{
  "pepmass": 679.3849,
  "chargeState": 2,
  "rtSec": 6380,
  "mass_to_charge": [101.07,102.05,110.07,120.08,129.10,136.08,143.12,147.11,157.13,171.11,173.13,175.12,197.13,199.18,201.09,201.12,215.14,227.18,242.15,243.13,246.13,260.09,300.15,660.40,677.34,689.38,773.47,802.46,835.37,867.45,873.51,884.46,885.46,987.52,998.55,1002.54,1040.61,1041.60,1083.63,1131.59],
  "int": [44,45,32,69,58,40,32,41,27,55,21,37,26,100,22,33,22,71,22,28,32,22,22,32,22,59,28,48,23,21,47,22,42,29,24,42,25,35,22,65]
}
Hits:
  LLEEAISDLVQK: 99%
Mods: none; Calculated mass: 1356.7500 Da; Error: +3.8 ppm; Observed mass: 1356.755 Da
Fragment matches: imm(Q) 101.07, imm(E) 102.05, y1-H2O 129.10, y1 147.11, a2 199.18, b2 227.18, y6 689.38, y7 802.46, y8 873.51, y9 1002.54, y10 1131.59

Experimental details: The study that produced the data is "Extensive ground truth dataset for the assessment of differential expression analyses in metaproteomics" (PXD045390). Digest: trypsin. Mass spectrometer Orbitrap Exploris 480, fragmentation HCD.